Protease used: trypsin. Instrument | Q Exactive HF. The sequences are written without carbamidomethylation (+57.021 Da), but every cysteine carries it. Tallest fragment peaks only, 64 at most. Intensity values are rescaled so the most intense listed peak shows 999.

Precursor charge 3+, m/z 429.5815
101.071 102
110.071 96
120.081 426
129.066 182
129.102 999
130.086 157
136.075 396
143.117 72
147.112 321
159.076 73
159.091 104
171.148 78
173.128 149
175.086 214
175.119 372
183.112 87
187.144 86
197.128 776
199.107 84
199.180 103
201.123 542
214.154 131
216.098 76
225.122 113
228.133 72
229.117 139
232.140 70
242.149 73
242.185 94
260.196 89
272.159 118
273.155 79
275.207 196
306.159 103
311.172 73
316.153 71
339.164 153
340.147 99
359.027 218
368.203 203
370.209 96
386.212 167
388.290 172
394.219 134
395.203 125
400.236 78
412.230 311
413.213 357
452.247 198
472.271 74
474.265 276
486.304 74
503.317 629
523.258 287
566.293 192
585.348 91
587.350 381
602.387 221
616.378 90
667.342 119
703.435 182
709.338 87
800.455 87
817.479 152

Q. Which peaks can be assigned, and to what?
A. 147.112 y1 +K, 275.207 y2 +K, 388.290 y3 +L, 503.317 y4 +D, 602.387 y5 +V, 703.435 y6 +T, 817.479 y7 +N, 242.149 b2 +QI, 129.102 y1-H2O, 130.086 y1-NH3, 800.455 y7-NH3, 400.236 y7-H2O^2, 225.122 b2-NH3, 339.164 b3-H2O, 340.147 b3-NH3, 452.247 b4-H2O, 566.293 b5-H2O, 667.342 b6-H2O, 101.071 a1, 214.154 a2

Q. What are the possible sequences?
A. QIDLNTVDLKK
Estimated probability: 0.99

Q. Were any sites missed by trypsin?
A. Yes, 1; the enzyme did not cut after K10.

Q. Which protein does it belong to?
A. Mesencephalic astrocyte-derived neurotrophic factor homolog (A0A7M7GE03), residues 119 to 129.

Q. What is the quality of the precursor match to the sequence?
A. By calculation the m/z is 429.5820, which means an error of -1.2 ppm.

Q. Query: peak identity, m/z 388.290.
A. Ion: y3. m/z: 388.290. Corresponds to the last 3 residues (LKK), charge 1+.